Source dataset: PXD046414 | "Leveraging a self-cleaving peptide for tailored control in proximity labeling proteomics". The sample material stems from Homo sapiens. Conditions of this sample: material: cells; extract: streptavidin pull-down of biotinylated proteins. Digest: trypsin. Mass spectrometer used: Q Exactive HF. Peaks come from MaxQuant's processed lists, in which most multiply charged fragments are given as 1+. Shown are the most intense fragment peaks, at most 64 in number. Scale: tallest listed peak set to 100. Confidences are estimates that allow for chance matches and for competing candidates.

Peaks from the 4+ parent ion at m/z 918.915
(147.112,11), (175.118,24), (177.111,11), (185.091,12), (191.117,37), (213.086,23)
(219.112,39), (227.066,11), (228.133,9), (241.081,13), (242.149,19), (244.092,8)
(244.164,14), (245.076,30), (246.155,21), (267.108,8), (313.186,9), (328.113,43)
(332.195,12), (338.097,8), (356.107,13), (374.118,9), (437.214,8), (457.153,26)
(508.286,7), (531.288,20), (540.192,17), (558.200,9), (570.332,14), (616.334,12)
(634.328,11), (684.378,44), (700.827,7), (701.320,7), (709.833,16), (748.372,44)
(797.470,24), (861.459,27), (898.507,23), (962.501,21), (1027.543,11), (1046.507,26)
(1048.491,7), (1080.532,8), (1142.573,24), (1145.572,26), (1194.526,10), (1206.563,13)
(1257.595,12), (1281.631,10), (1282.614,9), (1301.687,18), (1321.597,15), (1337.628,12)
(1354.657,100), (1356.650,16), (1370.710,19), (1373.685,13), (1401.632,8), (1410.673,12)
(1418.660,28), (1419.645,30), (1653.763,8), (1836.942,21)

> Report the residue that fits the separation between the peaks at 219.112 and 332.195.
The match is leucine or isoleucine (L/I): gap 113.083, residue mass 113.084.

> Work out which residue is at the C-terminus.
Arginine, symbol R.

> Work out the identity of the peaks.
mz,ion
1354.657,y12-CH4SO
684.378,y6-CH4SO
748.372,y6
328.113,internal PDD
219.112,b2
191.117,a2
1418.660,y12
861.459,y7
457.153,internal PDDE
1142.573,y10-CH4SO
175.118,y1
898.507,y8-CH4SO
246.155,y2
962.501,y8
531.288,b5
709.833,y12^2
1321.597,y11
570.332,y5-CH4SO
1206.563,y10
356.107,internal EED-H2O
1410.673,b12
332.195,b3
1257.595,y11-CH4SO
634.328,y5
1027.543,y9-CH4SO
1281.631,b11
374.118,internal EED
313.186,internal LQA
558.200,internal PDDET
1653.763,b14
1401.632,y12-NH3
700.827,y12-H2O^2
701.320,y12-NH3^2

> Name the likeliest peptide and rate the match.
{"AFLQAILEHEEENEEEDEVPDDETLNQM(ox)IAR": "very high, 99%"}